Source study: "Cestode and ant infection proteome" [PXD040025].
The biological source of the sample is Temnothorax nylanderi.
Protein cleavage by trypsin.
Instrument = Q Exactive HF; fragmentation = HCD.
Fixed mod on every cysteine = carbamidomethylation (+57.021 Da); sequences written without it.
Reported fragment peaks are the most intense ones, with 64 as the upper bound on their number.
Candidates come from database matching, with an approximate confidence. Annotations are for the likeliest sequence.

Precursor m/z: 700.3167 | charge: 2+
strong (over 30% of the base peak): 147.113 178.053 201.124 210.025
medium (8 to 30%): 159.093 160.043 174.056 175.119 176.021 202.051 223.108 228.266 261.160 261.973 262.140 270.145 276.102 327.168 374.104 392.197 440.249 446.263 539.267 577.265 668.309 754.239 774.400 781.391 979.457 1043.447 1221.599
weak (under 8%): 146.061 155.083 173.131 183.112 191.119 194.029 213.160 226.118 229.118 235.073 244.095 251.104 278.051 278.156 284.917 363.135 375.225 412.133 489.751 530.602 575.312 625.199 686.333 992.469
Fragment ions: {"147.113": "y1 +K", "278.156": "y2 +M", "392.197": "y3 +N", "539.267": "y4 +F", "668.309": "y5 +E", "781.391": "y6 +I", "1043.447": "y8 +DM(ox)", "229.118": "b2 +DI", "979.457": "y8-CH4SO", "577.265": "y9-H2O^2", "201.124": "a2"}
Possible peptides:
- DIQDM(ox)IEFNMK (almost certain)
PTMs: oxidation on M5 | Calculated monoisotopic mass: 1398.6159 Da | Mass error: +2.1 ppm | Explained intensity: 26% | Backbone bonds with an ion: 8 of 10 | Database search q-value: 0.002 | Residues whose order the peaks leave open: D1-I2, D4-M5